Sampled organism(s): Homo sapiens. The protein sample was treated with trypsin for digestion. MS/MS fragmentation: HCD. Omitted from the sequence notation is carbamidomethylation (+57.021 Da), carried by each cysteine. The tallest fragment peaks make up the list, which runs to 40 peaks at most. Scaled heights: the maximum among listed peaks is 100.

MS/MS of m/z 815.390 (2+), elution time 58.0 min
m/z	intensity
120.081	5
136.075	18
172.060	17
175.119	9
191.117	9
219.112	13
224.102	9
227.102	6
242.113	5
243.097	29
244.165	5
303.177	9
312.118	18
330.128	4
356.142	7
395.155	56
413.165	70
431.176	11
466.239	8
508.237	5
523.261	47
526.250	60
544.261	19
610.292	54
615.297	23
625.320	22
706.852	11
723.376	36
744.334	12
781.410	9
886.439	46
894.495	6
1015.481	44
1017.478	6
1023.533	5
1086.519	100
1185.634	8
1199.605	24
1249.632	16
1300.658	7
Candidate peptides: {"[+42.0106]-EASTIAEYISGYQR": "99%"}
Formula: C71H108N18O26
Bond coverage: 13 of 13
From protein: Regenerating islet-derived protein 4 (REG4, Q9BYZ8)
Organism: Homo sapiens
Stretches of unproven order: none
Peak assignments:
120.081	5	?
136.075	18	immonium Y
172.060	17	b1
175.119	9	y1
191.117	9	?
219.112	13	?
224.102	9	?
227.102	6	?
242.113	5	?
243.097	29	b2
244.165	5	?
303.177	9	y2
312.118	18	b3-H2O
330.128	4	b3
356.142	7	?
395.155	56	?
413.165	70	b4-H2O
431.176	11	b4
466.239	8	y3
508.237	5	?
523.261	47	y4
526.250	60	b5-H2O
544.261	19	b5
610.292	54	y5
615.297	23	b6
625.320	22	?
706.852	11	?
723.376	36	y6
744.334	12	b7
781.410	9	?
886.439	46	y7
894.495	6	?
1015.481	44	y8
1017.478	6	?
1023.533	5	?
1086.519	100	y9
1185.634	8	?
1199.605	24	y10
1249.632	16	?
1300.658	7	y11